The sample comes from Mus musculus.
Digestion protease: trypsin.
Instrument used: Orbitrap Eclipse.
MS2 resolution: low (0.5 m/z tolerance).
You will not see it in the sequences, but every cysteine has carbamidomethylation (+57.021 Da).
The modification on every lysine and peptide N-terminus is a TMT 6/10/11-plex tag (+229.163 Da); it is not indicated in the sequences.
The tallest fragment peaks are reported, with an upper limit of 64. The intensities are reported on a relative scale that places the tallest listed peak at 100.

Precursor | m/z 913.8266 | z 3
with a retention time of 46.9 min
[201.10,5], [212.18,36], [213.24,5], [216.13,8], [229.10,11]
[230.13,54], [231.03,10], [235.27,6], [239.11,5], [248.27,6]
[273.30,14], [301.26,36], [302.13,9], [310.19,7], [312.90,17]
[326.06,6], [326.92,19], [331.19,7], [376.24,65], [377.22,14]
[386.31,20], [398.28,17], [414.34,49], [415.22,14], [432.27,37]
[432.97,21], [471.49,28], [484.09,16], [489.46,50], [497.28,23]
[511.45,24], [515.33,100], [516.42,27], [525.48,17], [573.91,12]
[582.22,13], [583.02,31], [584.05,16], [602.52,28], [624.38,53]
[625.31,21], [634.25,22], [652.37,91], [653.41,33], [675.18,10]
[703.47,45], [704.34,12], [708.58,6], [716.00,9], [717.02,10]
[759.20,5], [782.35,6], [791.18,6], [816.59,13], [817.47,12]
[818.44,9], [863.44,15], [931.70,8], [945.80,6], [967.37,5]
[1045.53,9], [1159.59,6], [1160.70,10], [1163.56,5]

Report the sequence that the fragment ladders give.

For precursor m/z 913.8266 and charge 3+: neutral mass 2738.458 Da.

Here is the y series, read from the C-terminus and starting from water plus a proton (19.018):
y1 376.24: +357.22 = K(+229.16)
y2 489.46: +113.22 = L/I
y3 602.52: +113.06 = L/I
y4 703.47: +100.95 = T
y5 816.59: +113.12 = L/I
y6 931.70: +115.11 = D
y7 1045.53: +113.83 = N
y8 1159.59: +114.06 = N
Last y ion to whole peptide (MH+): 1579.88 = a gap, not read here

b ladder, read from the N-terminal end, beginning with a proton (1.007):
b1 301.26: +300.25 = A with the terminal +229.16
b2 414.34: +113.08 = L/I
b3 515.33: +100.99 = T
b4 652.37: +137.04 = H
b6 863.44: +211.07 = tentatively N + P, order unknown

b 863.44 plus y 1159.59 differs from the neutral mass plus two protons by 717.44 = a gap, not read here

These singly charged ions give only part of the sequence: ALTH(211.07 Da)(717.44 Da)NNDLTLLK. Any L could be I.

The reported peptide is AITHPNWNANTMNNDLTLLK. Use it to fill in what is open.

PN weighs 211.096, for the gap of 211.07.
WNANTM weighs 717.290, for the gap of 717.44.
Total: 2738.458 Da calculated, 2738.458 Da from the precursor.

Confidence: secure, 99%
Peak annotations: 273.30 -> a1, 301.26 -> b1, 326.92 -> b4^2+, 376.24 -> y1, 377.22 -> y1 13C, 386.31 -> a2, 414.34 -> b2, 415.22 -> b2 13C, 432.27 -> b6^2+, 489.46 -> y2, 497.28 -> b3-H2O, 515.33 -> b3, 516.42 -> b3 13C, 525.48 -> b7^2+, 602.52 -> y3, 624.38 -> a4, 652.37 -> b4, 653.41 -> b4 13C, 675.18 -> b10^2+, 703.47 -> y4, 704.34 -> y4 13C, 791.18 -> b12^2+, 816.59 -> y5, 863.44 -> b6, 931.70 -> y6, 1045.53 -> y7, 1159.59 -> y8